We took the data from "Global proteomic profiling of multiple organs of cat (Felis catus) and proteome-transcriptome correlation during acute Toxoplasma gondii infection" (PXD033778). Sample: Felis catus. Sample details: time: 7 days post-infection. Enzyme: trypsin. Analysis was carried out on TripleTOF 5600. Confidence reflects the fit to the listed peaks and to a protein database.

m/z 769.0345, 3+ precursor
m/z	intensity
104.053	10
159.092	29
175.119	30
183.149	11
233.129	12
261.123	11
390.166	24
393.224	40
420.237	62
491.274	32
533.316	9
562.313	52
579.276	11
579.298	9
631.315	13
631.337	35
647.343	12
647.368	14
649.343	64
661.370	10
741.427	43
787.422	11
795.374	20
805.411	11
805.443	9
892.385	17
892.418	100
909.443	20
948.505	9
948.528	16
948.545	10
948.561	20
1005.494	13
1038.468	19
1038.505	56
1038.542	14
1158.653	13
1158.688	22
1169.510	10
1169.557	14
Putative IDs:
* [iTRAQ8plex]-DAASPYEMMLPSEADFAR (fairly confident, 90%)
Modifications: an iTRAQ 8-plex tag on the N-terminus; Elemental formula: C93[13C]7H153N24[15N]O33S2; Calculated monoisotopic mass: 2304.0709 Da; Precursor mass error: +4.7 ppm; Explained intensity: 62%; Bonds covered: 12 of 17; From protein: Sulfurtransferase (TST, A0ABI7XRY5); Protein positions: 521-538; Species: Felis catus; Order taken from the database: P5-E7, S12-E13, A14-D15, F16-A17
Interpreted peaks: 892.418 y8; 649.343 b4; 420.237 b1; 1038.505 b7; 562.313 b3; 393.224 y3; 631.337 b4-H2O; 491.274 b2; 175.119 y1; 390.166 internal PYE; 795.374 y7; 1169.557 b8; 1005.494 y9; 233.129 internal PY-CO; 261.123 internal PY; 104.053 Imm-M; 579.298 y5